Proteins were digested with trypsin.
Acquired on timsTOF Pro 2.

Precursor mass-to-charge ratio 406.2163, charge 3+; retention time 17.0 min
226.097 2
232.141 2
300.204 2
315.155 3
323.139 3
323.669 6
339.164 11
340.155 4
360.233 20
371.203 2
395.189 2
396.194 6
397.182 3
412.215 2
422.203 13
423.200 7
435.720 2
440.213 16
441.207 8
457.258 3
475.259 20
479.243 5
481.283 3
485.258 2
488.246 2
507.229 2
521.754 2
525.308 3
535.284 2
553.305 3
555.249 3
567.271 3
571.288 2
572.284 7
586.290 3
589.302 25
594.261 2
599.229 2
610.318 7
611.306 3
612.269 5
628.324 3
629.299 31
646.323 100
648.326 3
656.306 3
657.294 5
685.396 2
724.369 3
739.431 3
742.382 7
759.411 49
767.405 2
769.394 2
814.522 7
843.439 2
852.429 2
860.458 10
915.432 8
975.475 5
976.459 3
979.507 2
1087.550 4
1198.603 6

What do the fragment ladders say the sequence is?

The precursor m/z of 406.2163 at charge 3+ translates to a neutral mass of 1215.627 Da.

The y series is read from the C-terminus and starts from water plus a proton (19.018):
y2 232.141: +213.123 = maybe G + R, or N + V; order not shown
y3 360.233: +128.092 = K
y4 475.259: +115.026 = D
y5 589.302: +114.043 = N
y6 646.323: +57.021 = G
y7 759.411: +113.088 = L/I
y8 860.458: +101.047 = T
y9 975.475: +115.017 = D
Delta (MH+ - last y): 241.16 = maybe K + L/I, or L/I + Q; order not shown

Series: b; read from: N-terminus; start: a proton (1.007):
b 628.324: +627.317 = an open gap
b 742.382: +114.058 = N

These singly charged ions give only part of the sequence: <gap 241.16>DTLGNDK<gap 213.123>. L stands for leucine or isoleucine, which have the same mass.

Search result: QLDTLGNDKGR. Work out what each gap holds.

241.16: QL, 241.143 by calculation
213.123: GR, 213.123 by calculation
The whole peptide comes to 1215.621 Da, against 1215.627 measured.

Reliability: high, 99%
Ion assignments: y2 (232.14); y6-NH3^2+ (315.16); y6^2+ (323.67); b3-H2O (339.16); b3-NH3 (340.16); y3 (360.23); y7-H2O^2+ (371.20); b4-H2O (440.21); y4-H2O (457.26); y4 (475.26); y9-H2O^2+ (479.24); y9^2+ (488.25); b10^2+ (521.75); b5-H2O (553.31); y5-H2O (571.29); y5-NH3 (572.28); y5 (589.30); b6-H2O (610.32); b6-NH3 (611.31); b6 (628.32); y6-NH3 (629.30); y6 (646.32); b7-H2O (724.37); b7 (742.38); y7 (759.41); y8-NH3 (843.44); y8 (860.46); y9 (975.48)